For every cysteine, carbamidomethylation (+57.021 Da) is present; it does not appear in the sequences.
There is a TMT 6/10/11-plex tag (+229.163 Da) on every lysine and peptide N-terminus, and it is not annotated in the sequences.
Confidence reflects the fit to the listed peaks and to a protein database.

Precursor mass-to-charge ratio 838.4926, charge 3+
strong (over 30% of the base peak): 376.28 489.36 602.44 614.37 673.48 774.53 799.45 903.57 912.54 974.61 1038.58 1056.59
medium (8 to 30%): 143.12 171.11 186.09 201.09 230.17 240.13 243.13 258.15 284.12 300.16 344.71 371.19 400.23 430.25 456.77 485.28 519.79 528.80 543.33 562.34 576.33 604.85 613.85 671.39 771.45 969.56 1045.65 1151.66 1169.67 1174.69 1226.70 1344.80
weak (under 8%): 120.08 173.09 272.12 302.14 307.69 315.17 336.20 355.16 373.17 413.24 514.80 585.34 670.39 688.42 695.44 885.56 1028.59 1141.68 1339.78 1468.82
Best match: AEIAGQLGSIGLEAAETALIK (firm, 99%)
Modified residues: only the fixed ones
Formula: C106[13C]8H195N25[15N]2O35
Theoretical neutral mass: 2512.4518 Da
Intensity explained: 82%
Cleavages seen: 19 of 20
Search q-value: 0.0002
Residues whose order the peaks leave open: A1-E2
Fragment assignments: 143.12 -> LG-CO internal; 171.11 -> LG internal; 173.09 -> TA internal; 186.09 -> GQ internal; 201.09 -> EA internal; 230.17 -> whole tag; 240.13 -> LGS-H2O internal; 243.13 -> EI internal; 258.15 -> LGS internal; 272.12 -> EAA internal; 284.12 -> AET-H2O internal; 300.16 -> GLE internal; 302.14 -> AET internal; 315.17 -> GSIG internal; 371.19 -> EIAG internal; 373.17 -> AAET internal; 376.28 -> y1; 413.24 -> IGLE internal; 430.25 -> b2; 489.36 -> y2; 543.33 -> b3; 602.44 -> y3; 614.37 -> b4; 671.39 -> b5; 673.48 -> y4; 771.45 -> a6; 774.53 -> y5; 799.45 -> b6; 885.56 -> y6-H2O; 903.57 -> y6; 912.54 -> b7; 969.56 -> b8; 974.61 -> y7; 1028.59 -> a9; 1038.58 -> b9-H2O; 1045.65 -> y8; 1056.59 -> b9; 1141.68 -> a10; 1151.66 -> b10-H2O; 1169.67 -> b10; 1174.69 -> y9; 1226.70 -> b11; 1339.78 -> b12; 1344.80 -> y11; 1468.82 -> b13

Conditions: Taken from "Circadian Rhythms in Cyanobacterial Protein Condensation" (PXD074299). Species sampled: Synechococcus elongatus PCC 7942 = FACHB-805. The sample: strain: PCC 7942; time: dawn; extract: soluble supernatant fraction. Peptides were generated by digestion with trypsin. The peptide ions were fragmented by HCD; the mass spectrometer was Orbitrap Fusion Lumos.